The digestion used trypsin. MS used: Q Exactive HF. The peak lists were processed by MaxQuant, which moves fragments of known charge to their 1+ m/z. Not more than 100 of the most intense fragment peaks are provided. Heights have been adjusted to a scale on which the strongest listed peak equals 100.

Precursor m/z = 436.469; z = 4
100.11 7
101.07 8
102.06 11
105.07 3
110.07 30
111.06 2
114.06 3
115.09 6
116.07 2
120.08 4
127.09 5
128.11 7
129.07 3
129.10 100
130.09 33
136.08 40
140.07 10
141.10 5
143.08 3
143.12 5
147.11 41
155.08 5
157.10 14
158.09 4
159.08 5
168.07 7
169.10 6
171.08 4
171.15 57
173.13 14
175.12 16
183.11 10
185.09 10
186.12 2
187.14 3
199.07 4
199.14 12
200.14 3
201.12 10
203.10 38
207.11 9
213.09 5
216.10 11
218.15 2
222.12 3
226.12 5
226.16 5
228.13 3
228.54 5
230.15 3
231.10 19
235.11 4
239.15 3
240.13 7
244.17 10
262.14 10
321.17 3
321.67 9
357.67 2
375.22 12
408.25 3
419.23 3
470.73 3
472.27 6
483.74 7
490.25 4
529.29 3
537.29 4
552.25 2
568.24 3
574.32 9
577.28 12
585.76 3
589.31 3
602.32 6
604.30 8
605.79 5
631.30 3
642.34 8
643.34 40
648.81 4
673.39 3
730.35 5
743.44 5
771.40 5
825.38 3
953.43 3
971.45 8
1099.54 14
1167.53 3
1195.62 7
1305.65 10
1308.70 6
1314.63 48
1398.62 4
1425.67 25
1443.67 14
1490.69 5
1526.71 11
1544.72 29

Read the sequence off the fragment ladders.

The precursor ion (m/z 436.469, charge 4+) has a neutral mass of 1741.847 Da.

The y-ion series, read from the C-terminus, with a start of 19.018 (water plus a proton):
y1 147.11: +128.09 = K
y2 262.14: +115.03 = D
y3 375.22: +113.08 = L/I
y4 490.25: +115.03 = D
y5 577.28: +87.03 = S
y 971.45: +394.17 = an unread stretch
y 1099.54: +128.09 = K
y 1314.63: +215.09 = tentatively N + T, or Q + S, order unknown
y 1443.67: +129.04 = E
y 1544.72: +101.05 = T
Subtract the last y ion from the whole peptide (MH+): 198.13 = a gap consistent with V + V

Result: [198.13]TE[215.09]K[394.17]SDLDK, incomplete where a mass is shown. I and L are not distinguished.

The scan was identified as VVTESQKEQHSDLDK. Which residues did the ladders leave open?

The gap of 198.13 is VV, calculated 198.137.
The gap of 215.09 is SQ, calculated 215.091.
The gap of 394.17 is EQH, calculated 394.160.
The whole peptide comes to 1741.848 Da, against 1741.847 measured.

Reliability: 0.99
Labelled peaks: 101.07 is immonium Q; 102.06 is immonium E; 110.07 is immonium H; 129.10 is y1-H2O; 130.09 is y1-NH3; 147.11 is y1; 171.15 is a2; 199.14 is b2; 262.14 is y2; 357.67 is y6²⁺; 375.22 is y3; 490.25 is y4; 577.28 is y5; 605.79 is y10-NH3²⁺; 648.81 is y11-H2O²⁺; 825.38 is y7-NH3; 953.43 is y8-H2O; 971.45 is y8; 1099.54 is y9; 1314.63 is y11; 1425.67 is y12-H2O; 1443.67 is y12; 1526.71 is y13-H2O; 1544.72 is y13